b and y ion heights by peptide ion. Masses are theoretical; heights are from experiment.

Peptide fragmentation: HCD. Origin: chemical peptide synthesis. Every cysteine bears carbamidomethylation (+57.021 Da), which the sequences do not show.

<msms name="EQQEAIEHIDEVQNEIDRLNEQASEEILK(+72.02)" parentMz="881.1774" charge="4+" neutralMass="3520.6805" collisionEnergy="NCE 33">
<mass>110.0706 258.1085 386.1670 898.7787 941.7930 979.4876 1003.1667 1046.1809 1078.5164 1088.8671 1165.0795 1193.5433 1222.5930 1279.1350 1347.6644 1412.1858</mass>
<intensity>27.5 100.0 12.7 50.4 27.4 27.8 80.7 19.8 10.2 21.5 44.8 10.5 83.7 53.4 40.4 22.1</intensity>
<assignment>"y1++" "b2" "b3" "y22+++" "y23+++" "y24+++" "y25+++" "y26+++" "b9" "y27+++" "y19++" "b10" "y20++" "y21++" "y22++" "y23++"</assignment>
</msms>

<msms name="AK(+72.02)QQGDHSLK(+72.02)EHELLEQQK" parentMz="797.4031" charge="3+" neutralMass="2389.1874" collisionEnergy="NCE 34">
<mass>147.1128 272.1605 275.1714 400.2191 403.2299 512.7747 528.2776 532.2725 645.3566 677.3541 752.3630 758.4407 777.4121 816.8843 845.9416 873.4263 887.4833 929.9683 931.9658 994.4896 995.9951 1024.5422 1037.5011 1058.5189 1060.0244 1153.5848 1237.6172 1353.7009 1366.6598 1466.7849 1553.8170</mass>
<intensity>26.2 100.0 20.0 23.3 11.5 13.3 4.9 20.3 20.7 4.9 19.9 28.0 5.8 37.4 26.0 25.3 25.9 12.1 36.7 29.2 7.5 24.0 7.8 11.3 12.3 16.4 11.1 14.6 18.3 6.5 7.2</intensity>
<assignment>"y1" "b2" "y2" "b3" "y3" "y8++" "b4" "y4" "y5" "y10++" "b12++" "y6" "y12++" "b13++" "y13++" "b14++" "y7" "b15++" "y15++" "b16++" "y16++" "y8" "b9" "b17++" "y17++" "y9" "b10" "y10" "b11" "y11" "y12"</assignment>
</msms>

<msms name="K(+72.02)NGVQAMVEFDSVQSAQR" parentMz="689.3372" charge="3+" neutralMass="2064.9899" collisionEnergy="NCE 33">
<mass>175.1190 300.1610 303.1775 315.1663 335.6796 372.1878 374.2146 401.1998 450.7340 461.2467 471.2562 515.2553 589.3052 599.3148 633.3097 670.3519 688.3737 739.3532 775.4057 801.3923 890.4326 900.4608 1029.5033 1037.5011 1166.5437 1265.6121</mass>
<intensity>46.6 6.2 11.8 13.7 10.7 13.8 17.2 3.1 6.8 67.8 11.1 2.8 100.0 12.5 2.3 55.2 34.3 2.4 70.2 34.3 79.6 15.7 15.8 99.3 52.2 14.7</intensity>
<assignment>"y1" "b5++" "y2" "b2" "b6++" "b3" "y3" "b7++" "b8++" "y4" "b4" "b9++" "y5" "b5" "y11++" "b6" "y6" "b13++" "y7" "b7" "y8" "b8" "b9" "y9" "y10" "y11"</assignment>
</msms>

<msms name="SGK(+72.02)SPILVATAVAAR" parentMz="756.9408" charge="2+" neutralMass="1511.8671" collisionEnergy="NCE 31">
<mass>145.0608 175.1190 317.1932 345.1768 416.2616 432.2089 487.2987 541.3400 588.3464 642.3457 659.3835 684.9141 755.4298 758.4519 854.4982 871.5359 984.6201 1081.6729 1168.7048 1196.6885</mass>
<intensity>4.1 77.7 8.5 100.0 12.2 24.8 5.2 0.9 3.6 10.9 40.4 1.1 2.0 27.8 3.4 58.0 5.9 97.1 22.1 2.9</intensity>
<assignment>"b2" "y1" "y3" "b3" "y4" "b4" "y5" "y11++" "y6" "b6" "y7" "y13++" "b7" "y8" "b8" "y9" "y10" "y11" "y12" "b12"</assignment>
</msms>

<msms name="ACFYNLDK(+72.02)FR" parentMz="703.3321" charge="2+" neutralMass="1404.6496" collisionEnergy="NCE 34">
<mass>175.1190 322.1874 522.3035 637.3304 750.4145 864.4574 1027.5208 1174.5891</mass>
<intensity>100.0 6.0 24.2 12.2 9.6 27.4 13.1 11.0</intensity>
<assignment>"y1" "y2" "y3" "y4" "y5" "y6" "y7" "y8"</assignment>
</msms>

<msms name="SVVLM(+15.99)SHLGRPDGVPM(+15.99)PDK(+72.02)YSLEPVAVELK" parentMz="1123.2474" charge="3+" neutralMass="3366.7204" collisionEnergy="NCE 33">
<mass>147.1128 187.1077 260.1969 286.1761 389.2395 399.2602 488.3079 546.2956 559.3450 633.3276 654.8401 683.3508 732.8850 755.4662 770.3865 781.4114 781.9193 830.4456 854.9291 883.4706 884.5088 903.9633 940.4921 952.4897 960.9689 997.5928 1061.0270 1084.6249 1096.5931 1136.5745 1142.5587 1186.0747 1242.6167 1243.1357 1247.6882 1299.6779 1307.1381 1308.6729 1365.6943 1447.8043 1464.7628 1562.8312 1659.8840 1708.8510</mass>
<intensity>33.2 61.5 53.0 67.0 33.7 18.6 30.2 3.8 39.3 3.2 10.5 8.4 33.2 100.0 13.2 9.7 7.2 17.0 21.1 16.3 26.0 2.6 4.1 33.3 15.3 14.5 14.7 52.3 24.2 4.0 8.5 7.2 4.2 26.6 42.5 6.8 31.2 23.6 7.2 15.8 55.4 5.3 35.0 4.0</intensity>
<assignment>"y1" "b2" "y2" "b3" "y3" "b4" "y4" "b5" "y5" "b6" "b12++" "b13++" "b14++" "y7" "b7" "b15++" "y13++" "y14++" "b16++" "b8" "y8" "y15++" "b9" "y16++" "b18++" "y9" "b19++" "y10" "b10" "y20++" "b20++" "b21++" "b22++" "y22++" "y11" "y23++" "b23++" "b12" "b13" "y12" "b14" "y13" "y14" "b16"</assignment>
</msms>

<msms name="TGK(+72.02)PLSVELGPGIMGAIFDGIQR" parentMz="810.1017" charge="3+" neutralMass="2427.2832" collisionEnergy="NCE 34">
<mass>175.1190 303.1775 359.1925 416.2616 442.7398 473.2831 569.3293 588.3100 656.3614 687.8635 735.3784 755.4298 848.4625 884.4724 919.4996 976.5211 978.5110 997.5565 1054.5779 1107.5615 1208.6521 1220.6456 1277.6671 1321.7362 1374.7198 1431.7413</mass>
<intensity>22.5 7.6 38.5 2.9 2.5 68.8 12.6 19.6 2.7 4.5 58.7 8.2 41.3 9.9 14.1 100.0 13.9 8.2 8.7 58.9 11.1 11.8 7.9 2.8 8.0 8.4</intensity>
<assignment>"y1" "y2" "b3" "y3" "b8++" "y4" "b5" "y5" "b6" "y13++" "y6" "b7" "y7" "b8" "y8" "y9" "b19++" "b9" "b10" "y10" "b12" "y11" "y12" "b13" "y13" "y14"</assignment>
</msms>

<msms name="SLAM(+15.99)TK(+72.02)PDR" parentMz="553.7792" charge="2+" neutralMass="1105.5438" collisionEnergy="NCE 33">
<mass>175.1190 201.1234 272.1605 290.1459 344.6848 387.1987 418.2025 419.1959 453.7211 520.2436 587.3148 688.3624 835.3978 906.4349</mass>
<intensity>100.0 91.7 28.0 3.8 2.1 91.6 4.0 8.4 3.2 2.3 32.6 67.1 16.2 21.3</intensity>
<assignment>"y1" "b2" "b3" "y2" "y5++" "y3" "y6++" "b4" "y7++" "b5" "y4" "y5" "y6" "y7"</assignment>
</msms>

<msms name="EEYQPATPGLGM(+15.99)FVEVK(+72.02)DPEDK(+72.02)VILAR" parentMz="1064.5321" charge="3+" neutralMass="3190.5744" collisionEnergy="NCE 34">
<mass>175.1190 246.1561 259.0925 359.2401 472.3242 556.8192 771.5087 819.3519 886.5356 1015.5782 1112.6310 1227.6580 1427.7740</mass>
<intensity>40.3 18.2 18.7 14.6 10.8 10.4 21.6 13.7 18.3 12.0 100.0 25.0 25.5</intensity>
<assignment>"y1" "y2" "b2" "y3" "y4" "y9++" "y6" "b7" "y7" "y8" "y9" "y10" "y11"</assignment>
</msms>